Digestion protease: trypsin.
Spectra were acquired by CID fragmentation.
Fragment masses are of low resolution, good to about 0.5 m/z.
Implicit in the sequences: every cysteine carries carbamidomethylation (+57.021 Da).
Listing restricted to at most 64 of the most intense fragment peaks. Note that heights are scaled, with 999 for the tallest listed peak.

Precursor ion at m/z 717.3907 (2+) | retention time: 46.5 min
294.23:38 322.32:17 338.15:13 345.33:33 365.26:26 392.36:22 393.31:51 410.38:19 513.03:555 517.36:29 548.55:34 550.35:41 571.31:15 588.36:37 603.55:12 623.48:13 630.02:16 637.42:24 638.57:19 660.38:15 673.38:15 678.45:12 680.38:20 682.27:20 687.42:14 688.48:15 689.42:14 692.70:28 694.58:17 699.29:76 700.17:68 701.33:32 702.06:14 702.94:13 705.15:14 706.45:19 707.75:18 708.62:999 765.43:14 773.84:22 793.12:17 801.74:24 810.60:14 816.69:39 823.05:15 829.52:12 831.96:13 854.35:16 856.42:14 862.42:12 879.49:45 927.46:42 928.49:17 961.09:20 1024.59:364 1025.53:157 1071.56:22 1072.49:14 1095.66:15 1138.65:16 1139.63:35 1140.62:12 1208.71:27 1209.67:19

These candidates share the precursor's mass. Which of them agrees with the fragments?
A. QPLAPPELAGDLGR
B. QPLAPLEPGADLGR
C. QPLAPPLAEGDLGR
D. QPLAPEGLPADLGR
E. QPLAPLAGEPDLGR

Option: A; peptide: QPLAPPELAGDLGR. Ion types: b and y; matched: 11 for A, 9 for B, 9 for C, 8 for D and 8 for E.

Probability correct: 99%
Marked peaks: 345.33 (y_3), 392.36 (b_4-H2O), 393.31 (b_4-NH3), 513.03 (y_10^2+), 517.36 (y_5), 548.55 (y_11^2+), 588.36 (y_6), 708.62 (precursor-H2O^2+), 927.46 (y_9), 928.49 (y_9 M+1), 1024.59 (y_10), 1025.53 (y_10 M+1), 1071.56 (b_11-H2O), 1208.71 (y_12), 1209.67 (y_12 M+1)